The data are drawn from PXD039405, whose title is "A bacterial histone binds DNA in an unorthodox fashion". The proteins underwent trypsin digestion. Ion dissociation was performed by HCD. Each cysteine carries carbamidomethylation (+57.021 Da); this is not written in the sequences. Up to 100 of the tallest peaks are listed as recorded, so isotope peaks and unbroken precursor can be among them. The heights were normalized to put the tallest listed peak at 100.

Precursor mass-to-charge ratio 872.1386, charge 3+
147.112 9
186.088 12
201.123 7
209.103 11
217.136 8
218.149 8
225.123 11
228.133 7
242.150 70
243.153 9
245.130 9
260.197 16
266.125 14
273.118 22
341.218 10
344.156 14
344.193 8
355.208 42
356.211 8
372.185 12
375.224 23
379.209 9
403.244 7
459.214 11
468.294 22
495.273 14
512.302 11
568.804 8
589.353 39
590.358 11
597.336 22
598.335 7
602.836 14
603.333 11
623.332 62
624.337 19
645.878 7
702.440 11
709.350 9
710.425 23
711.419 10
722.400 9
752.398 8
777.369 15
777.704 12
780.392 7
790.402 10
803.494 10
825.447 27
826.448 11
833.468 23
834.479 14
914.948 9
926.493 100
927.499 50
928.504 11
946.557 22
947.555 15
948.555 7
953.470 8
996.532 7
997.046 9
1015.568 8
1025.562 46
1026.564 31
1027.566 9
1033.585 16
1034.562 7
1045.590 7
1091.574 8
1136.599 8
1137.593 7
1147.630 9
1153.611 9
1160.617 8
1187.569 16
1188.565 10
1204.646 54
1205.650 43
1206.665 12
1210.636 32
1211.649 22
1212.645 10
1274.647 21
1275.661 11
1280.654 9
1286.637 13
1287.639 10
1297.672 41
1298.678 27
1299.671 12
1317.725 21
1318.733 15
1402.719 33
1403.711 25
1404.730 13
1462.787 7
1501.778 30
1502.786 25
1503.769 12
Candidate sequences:
1. IMIHQPLLSGGGLSGQVTDIEIHAK - almost certain, 99%
Molecular formula: C115H192N32O35S; Precursor error: -0.3 ppm; Backbone bonds with an ion: 20 of 24; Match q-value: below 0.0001; Measured neutral mass: 2613.394 Da; Residues the ladder does not order: I1-M2, I3-H4, P6-L7
Explained peaks: 147.11 y1, 218.15 y2, 355.21 y3, 468.29 y4, 597.34 y5, 710.43 y6, 825.45 y7, 926.49 y8, 1025.56 y9, 1153.61 y10, 1210.64 y11, 1297.67 y12, 996.53 y20++, 245.13 b2, 495.27 b4, 623.33 b5, 833.47 b7, 946.56 b8, 1033.59 b9, 1147.63 b11, 1204.65 b12, 602.84 b12++, 1317.73 b13, 201.12 y2-NH3, 1136.60 y10-NH3, 568.80 y10-NH3++, 1280.65 y12-NH3, 1015.57 b9-H2O, 722.40 b15-H2O++, 217.14 a2, 186.09 GQ internal, 209.10 HA internal, 228.13 QV internal, 266.13 HQ internal, 273.12 SGQ internal, 372.19 SGQV internal, 379.21 IHQ internal, 356.21 y3 iso1, 598.34 y5 iso1, 603.33 b12++ iso1, 624.34 b5 iso1, 826.45 y7 iso1, 834.48 b7 iso1, 927.50 y8 iso1, 928.50 y8 iso2, 947.56 b8 iso1, 948.56 b8 iso2, 1026.56 y9 iso1, 1027.57 y9 iso2, 1137.59 y10-NH3 iso1, 1205.65 b12 iso1, 1211.65 y11 iso1, 1212.65 y11 iso2, 1298.68 y12 iso1, 1299.67 y12 iso2, 1318.73 b13 iso1